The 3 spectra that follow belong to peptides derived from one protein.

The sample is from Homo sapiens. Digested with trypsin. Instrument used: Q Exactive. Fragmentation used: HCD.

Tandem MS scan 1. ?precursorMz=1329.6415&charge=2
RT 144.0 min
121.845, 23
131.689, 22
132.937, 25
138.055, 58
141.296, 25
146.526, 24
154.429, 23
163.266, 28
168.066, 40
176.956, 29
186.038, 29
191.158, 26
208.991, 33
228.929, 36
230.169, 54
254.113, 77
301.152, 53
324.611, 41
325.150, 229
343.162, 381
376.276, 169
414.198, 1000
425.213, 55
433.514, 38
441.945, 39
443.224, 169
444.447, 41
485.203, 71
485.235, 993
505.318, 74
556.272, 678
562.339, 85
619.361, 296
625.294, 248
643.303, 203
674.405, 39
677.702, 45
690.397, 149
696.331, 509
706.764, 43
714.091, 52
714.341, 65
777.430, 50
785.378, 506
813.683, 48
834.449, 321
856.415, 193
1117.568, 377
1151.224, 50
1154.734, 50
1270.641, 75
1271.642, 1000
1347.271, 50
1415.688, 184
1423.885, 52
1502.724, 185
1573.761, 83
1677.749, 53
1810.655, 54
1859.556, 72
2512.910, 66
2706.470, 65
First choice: [Acetyl]-AASAAAASAAAASAASGSPGPGEGSAGGEK[TMT6plex] (very strong)
Peak labels:
- y12, 1271.642
- b5, 414.198
- b6, 485.235
- b7, 556.272
- b9-H2O, 696.331
- b10, 785.378
- b4, 343.162
- y10, 1117.568
- y7, 834.449
- y4, 619.361
- b8-H2O, 625.294
- b4-H2O, 325.150
- b8, 643.303
- b11, 856.415
- y15, 1502.724
- y14, 1415.688
- y1, 376.276
- y5, 690.397
- y3, 562.339
- y16, 1573.761
- b3-H2O, 254.113
- y2, 505.318
- b9, 714.341
- intact tag, 230.169
- internal-ASAA, 301.152
- y6, 777.430

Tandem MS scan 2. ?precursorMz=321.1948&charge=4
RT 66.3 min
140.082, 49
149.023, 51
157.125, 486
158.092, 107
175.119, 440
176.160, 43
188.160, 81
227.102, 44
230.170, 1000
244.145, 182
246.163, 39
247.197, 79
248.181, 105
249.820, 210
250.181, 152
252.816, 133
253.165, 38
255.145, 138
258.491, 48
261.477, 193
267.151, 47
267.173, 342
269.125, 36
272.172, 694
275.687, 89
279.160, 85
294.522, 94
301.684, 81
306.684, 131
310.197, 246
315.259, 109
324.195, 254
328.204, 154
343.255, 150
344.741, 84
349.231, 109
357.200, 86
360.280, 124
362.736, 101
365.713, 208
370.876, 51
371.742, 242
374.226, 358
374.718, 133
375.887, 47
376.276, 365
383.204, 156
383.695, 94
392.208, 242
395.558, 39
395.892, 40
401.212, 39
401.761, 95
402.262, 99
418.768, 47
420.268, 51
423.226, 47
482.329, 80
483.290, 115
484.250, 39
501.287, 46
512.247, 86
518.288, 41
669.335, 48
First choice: [TMT6plex]-LRPEREPR (very strong)
Peak labels:
- intact tag, 230.170
- y2, 272.172
- y1, 175.119
- y6^2, 392.208
- y3-H2O, 383.204
- b2^2, 250.181
- b1, 343.255
- y2-NH3, 255.145
- a1, 315.259
- y1-NH3, 158.092
- y6-NH3^2, 383.695
- b5^3, 294.522
- internal-PERE, 512.247
- y4^2, 279.160
- b2-NH3, 482.329
- y5-NH3, 669.335
- y3, 401.212

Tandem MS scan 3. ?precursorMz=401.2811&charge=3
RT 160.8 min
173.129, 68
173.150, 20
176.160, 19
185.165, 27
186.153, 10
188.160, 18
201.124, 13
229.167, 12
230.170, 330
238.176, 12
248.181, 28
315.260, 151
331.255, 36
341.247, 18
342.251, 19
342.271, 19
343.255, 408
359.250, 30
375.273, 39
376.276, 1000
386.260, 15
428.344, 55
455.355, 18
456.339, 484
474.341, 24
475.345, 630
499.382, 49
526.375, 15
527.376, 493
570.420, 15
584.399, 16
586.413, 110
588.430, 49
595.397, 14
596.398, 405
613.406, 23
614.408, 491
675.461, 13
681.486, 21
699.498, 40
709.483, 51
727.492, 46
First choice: [TMT6plex]-LLASLVK[TMT6plex] (very strong)
Peak labels:
- y1, 376.276
- y2, 475.345
- b3, 527.376
- b4, 614.408
- b2, 456.339
- b1, 343.255
- b4-H2O, 596.398
- intact tag, 230.170
- a1, 315.260
- a4, 586.413
- internal-SL-CO, 173.129
- a2, 428.344
- b5-H2O, 709.483
- a3, 499.382
- y3, 588.430
- b5, 727.492
- a5, 699.498
- y1-NH3, 359.250
- y3-H2O, 570.420
- y4, 675.461
- internal-SL, 201.124
- y2^2, 238.176

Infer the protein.
Transcription intermediary factor 1-beta (TRIM28, Q13263).

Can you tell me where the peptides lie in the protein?
AASAAAASAAAASAASGSPGPGEGSAGGEK (2-31), LRPEREPR (72-79), LLASLVK (255-261).

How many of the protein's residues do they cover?
Coverage: 45 of 835 residues, 5%.